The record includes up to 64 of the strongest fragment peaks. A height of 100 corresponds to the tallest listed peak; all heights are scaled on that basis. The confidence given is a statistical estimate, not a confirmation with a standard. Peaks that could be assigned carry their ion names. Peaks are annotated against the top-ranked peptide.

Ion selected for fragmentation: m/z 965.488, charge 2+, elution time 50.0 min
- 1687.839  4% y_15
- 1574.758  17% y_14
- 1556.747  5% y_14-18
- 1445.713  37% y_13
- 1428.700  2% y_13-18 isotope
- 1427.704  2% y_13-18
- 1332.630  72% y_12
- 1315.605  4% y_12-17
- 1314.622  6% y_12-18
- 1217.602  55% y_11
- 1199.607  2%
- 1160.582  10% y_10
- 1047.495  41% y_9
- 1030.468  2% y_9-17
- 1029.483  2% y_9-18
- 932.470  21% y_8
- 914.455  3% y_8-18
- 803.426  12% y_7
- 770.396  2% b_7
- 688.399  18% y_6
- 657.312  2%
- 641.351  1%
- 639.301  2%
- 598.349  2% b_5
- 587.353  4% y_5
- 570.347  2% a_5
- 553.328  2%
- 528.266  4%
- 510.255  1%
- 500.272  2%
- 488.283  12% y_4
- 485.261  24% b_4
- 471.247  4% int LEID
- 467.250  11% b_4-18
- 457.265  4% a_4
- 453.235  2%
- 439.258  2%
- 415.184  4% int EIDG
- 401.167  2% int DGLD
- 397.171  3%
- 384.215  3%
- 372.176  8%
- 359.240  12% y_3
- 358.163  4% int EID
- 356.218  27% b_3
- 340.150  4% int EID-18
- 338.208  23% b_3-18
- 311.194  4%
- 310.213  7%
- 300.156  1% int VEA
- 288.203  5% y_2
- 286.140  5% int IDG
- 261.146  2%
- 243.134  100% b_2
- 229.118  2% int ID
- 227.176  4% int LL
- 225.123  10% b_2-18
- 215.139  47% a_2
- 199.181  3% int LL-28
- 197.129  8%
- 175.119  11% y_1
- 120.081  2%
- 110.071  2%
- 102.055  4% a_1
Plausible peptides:
* ELLEIDGLDEDTVEALR: 99%
Theoretical neutral mass: 1928.9579 Da | Matched intensity: 92% | Bonds covered: 15 of 16 | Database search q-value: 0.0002 | Stretches of unproven order: E1-L2

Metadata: Digest: trypsin. Spectra from Q Exactive.